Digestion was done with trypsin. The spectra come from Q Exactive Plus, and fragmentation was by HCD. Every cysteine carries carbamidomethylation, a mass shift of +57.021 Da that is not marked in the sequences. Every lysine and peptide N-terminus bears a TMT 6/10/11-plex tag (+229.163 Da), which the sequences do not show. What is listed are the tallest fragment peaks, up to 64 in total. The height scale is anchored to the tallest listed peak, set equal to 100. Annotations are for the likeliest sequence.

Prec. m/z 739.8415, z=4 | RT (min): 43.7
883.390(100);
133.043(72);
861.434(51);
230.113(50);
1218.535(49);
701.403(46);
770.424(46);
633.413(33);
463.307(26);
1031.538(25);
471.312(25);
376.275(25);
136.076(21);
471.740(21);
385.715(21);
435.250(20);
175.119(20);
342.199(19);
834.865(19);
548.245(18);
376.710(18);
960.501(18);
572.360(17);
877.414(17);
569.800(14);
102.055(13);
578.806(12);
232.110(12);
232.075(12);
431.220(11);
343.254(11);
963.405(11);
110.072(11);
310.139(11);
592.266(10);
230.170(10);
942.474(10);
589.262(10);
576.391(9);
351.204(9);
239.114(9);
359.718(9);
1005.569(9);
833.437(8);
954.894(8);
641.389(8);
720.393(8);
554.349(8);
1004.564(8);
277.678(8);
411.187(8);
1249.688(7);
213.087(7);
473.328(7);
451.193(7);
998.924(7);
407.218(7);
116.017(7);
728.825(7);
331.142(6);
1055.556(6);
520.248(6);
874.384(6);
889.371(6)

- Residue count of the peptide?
  It has 22 residues.

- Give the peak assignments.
  y(1)+ +R = 175.119; y(4)+ +CAW = 592.266; y(6)+ +WV = 877.414; y(9)+ +PED = 1218.535; y(11)++ +TH = 728.825; y(13)++ +PD = 834.865; y(14)++ +P = 883.390; y(14)+++ = 589.262; y(15)++ +C = 963.405; y(16)++ +A = 998.924; b(1)+ +I = 343.254; b(2)+ +Q = 471.312; b(3)+ +T = 572.360; b(4)+ +E = 701.403; b(5)+ +C = 861.434; b(6)+ +V = 960.501; b(7)+ +A = 1031.538; y(14)-H2O++ = 874.384; y(15)-NH3++ = 954.894; b(3)-H2O+ = 554.349; a(5)+ = 833.437; int. PD = 213.087; int. QT = 230.113; int. AC = 232.075; int. TH = 239.114; int. PPD = 310.139; int. CVA = 331.142; int. PPDT = 411.187; int. PDTH = 451.193; int. PPDTH = 548.245; imm E = 102.055; imm H = 110.072; imm C(cam) = 133.043; cleaved tag = 230.170

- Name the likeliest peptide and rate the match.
  IQTECVACPPDTHPEDWVCAWR (confidence 0.99)